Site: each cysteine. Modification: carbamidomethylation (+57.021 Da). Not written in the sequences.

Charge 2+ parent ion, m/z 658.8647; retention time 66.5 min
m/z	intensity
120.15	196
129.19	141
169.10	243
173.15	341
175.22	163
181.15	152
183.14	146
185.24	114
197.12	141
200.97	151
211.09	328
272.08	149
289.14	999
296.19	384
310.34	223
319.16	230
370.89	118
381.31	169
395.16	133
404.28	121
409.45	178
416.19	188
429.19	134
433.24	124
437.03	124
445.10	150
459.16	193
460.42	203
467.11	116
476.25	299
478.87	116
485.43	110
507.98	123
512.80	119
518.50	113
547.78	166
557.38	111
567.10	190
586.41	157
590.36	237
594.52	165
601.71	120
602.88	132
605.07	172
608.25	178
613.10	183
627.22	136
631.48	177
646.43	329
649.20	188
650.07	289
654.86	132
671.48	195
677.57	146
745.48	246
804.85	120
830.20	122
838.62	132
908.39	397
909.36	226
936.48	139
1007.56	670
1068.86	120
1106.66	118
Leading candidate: LPVVYVIEN[Deamidated]NR
Confidence in the match: 98%
PTMs: deamidation on N9; Mass error: +0.9 ppm; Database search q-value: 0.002; Observed mass: 1315.715 Da; Order not fixed by the main ion series: L1-P2, I7-E8
Annotated peaks:
175.22,y1
289.14,y2
404.28,y3
646.43,y5
745.48,y6
908.39,y7
1007.56,y8
1106.66,y9
211.09,b2
310.34,b3
409.45,b4
671.48,b6
183.14,a2
381.31,a4
650.07,precursor-H2O^2
909.36,y7+i

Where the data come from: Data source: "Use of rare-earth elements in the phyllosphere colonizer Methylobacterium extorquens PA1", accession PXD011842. Species: Methylorubrum extorquens PA1. The sample: strain: PA1; material: bacterial cells; setting: in planta (Arabidopsis thaliana phyllosphere). Peptides were generated by digestion with trypsin. Instrument used: Orbitrap Fusion. Fragmentation used: HCD. Expect fragment mass errors of up to 0.5 m/z.